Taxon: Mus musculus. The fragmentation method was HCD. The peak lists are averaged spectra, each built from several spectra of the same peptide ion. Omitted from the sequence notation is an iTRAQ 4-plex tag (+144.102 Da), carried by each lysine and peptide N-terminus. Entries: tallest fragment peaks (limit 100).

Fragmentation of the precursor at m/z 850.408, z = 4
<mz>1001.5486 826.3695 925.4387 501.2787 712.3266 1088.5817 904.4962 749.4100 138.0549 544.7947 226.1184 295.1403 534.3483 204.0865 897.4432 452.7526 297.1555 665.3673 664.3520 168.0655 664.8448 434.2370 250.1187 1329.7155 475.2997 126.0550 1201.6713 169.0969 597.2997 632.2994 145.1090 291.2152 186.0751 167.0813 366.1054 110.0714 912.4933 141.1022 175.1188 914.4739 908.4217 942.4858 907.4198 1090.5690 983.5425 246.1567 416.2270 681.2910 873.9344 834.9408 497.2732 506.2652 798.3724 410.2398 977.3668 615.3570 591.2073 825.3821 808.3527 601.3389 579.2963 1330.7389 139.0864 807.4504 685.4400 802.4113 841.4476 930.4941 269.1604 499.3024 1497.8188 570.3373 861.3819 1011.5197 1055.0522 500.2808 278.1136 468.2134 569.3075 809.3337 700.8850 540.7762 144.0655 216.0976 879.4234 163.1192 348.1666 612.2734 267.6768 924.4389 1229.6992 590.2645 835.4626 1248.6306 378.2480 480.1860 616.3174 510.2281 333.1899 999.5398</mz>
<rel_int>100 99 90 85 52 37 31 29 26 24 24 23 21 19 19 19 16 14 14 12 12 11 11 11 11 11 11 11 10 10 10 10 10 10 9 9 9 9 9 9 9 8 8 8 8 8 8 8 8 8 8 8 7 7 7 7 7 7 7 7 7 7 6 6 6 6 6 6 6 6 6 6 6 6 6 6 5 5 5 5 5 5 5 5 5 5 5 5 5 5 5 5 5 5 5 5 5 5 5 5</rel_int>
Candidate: TSTYDNVPTS[+79.9663]PQSQGNPAGALSPPASDSKR - 0.90 or TSTYDNVPT[+79.9663]SPQSQGNPAGALSPPASDSKR - 0.05
Too few site-determining ions to place the modification firmly.
PTMs: phosphorylation on S10; Elemental formula: C134[13C]6H225N40[15N]2O54P; Organism: Mus musculus; Order not fixed by the main ion series: P8-S10, P11-Q12, S13-Q14, G15-N16, G19-A20, A25-D27, S28-K29
Fragment assignments for the leading candidate: internal-PA-28 141.10 | tag ion 145.11 | internal-PA 169.10 | y1 175.12 | internal-QS 216.10 | internal-PQ 226.12 | b1 246.16 | y3^2 267.68 | internal-PAGA 297.16 | b2 333.19 | internal-PTS[+79.9663] 366.11 | internal-PAGAL 410.24 | b3-18 416.23 | b3 434.24 | y7^2 452.75 | internal-PPASD 468.21 | internal-PAGALS 497.27 | y8^2 501.28 | y3 534.35 | y9^2 544.79 | a4 569.31 | b4 597.30 | y10^2 601.34 | internal-PQSQGN 612.27 | y12^2 665.37 | y13^2 700.89 | b5 712.33 | y14^2 749.41 | a6 798.37 | y6 807.45 | b6-18 808.35 | b6 826.37 | y16^2 834.94 | a7 897.44 | y7 904.50 | b7-18 907.42 | b7-18 iso1 908.42 | b7 925.44 | y18^2 942.49 | y8-18 983.54 | y8 1001.55 | y20^2 1055.05 | y9 1088.58 | y10 1201.67 | y12 1329.72 | y12 iso1 1330.74 | y14 1497.82